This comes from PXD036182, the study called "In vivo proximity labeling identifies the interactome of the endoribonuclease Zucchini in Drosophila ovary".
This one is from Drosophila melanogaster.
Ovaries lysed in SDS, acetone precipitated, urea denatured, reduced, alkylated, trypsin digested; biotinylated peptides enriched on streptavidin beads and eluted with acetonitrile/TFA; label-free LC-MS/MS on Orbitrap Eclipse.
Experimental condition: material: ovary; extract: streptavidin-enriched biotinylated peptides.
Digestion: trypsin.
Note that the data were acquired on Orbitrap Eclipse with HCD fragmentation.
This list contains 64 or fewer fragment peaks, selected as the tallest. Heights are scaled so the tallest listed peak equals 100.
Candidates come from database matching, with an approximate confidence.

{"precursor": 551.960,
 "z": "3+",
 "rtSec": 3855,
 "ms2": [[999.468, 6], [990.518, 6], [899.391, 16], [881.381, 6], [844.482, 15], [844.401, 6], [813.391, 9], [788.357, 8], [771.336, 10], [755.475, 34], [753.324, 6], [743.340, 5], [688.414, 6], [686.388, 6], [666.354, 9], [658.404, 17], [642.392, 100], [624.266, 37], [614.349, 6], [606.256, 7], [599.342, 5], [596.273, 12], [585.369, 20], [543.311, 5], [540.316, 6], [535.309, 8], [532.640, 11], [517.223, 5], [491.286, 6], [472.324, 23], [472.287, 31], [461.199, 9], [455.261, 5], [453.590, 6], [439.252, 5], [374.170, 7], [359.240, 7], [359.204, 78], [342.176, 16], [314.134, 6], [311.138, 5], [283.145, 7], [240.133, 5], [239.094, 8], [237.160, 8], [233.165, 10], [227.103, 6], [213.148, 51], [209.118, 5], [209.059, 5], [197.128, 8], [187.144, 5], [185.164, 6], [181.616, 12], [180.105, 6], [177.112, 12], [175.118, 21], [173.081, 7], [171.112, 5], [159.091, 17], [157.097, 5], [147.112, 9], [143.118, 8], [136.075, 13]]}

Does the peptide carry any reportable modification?
No, none to report.

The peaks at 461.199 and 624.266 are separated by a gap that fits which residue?
Measured gap 163.067 versus residue mass 163.063: a match to tyrosine (Y).

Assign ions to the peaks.
| m/z | ion |
|---|---|
| 136.08 | imm. Y |
| 143.12 | int(LG-CO) |
| 157.10 | a(2) |
| 171.11 | int(LG) |
| 175.12 | y(1) |
| 180.11 | y(3) 2+ |
| 227.10 | int(PE) |
| 283.15 | int(FY-CO) |
| 311.14 | int(FY) |
| 314.13 | b(3) |
| 342.18 | y(3)-NH3 |
| 359.20 | y(3) |
| 374.17 | int(PEF) |
| 455.26 | y(4)-NH3 |
| 461.20 | b(4) |
| 472.29 | y(4) |
| 585.37 | y(5) |
| 596.27 | a(5) |
| 606.26 | b(5)-H2O |
| 624.27 | b(5) |
| 642.39 | y(6) |
| 743.34 | a(6) |
| 753.32 | b(6)-H2O |
| 755.48 | y(7) |
| 771.34 | b(6) |
| 881.38 | b(7)-H2O |
| 899.39 | b(7) |

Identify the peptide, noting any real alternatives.
SPEFYFQLGLLPSR (confident, 99%)

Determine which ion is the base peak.
m/z 642.392 is labelled y(6), which refers to the last 6 residues (GLLPSR), charge 1+.

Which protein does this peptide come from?
Smallminded, isoform A (smid, Q9VS62), residues 272 to 285.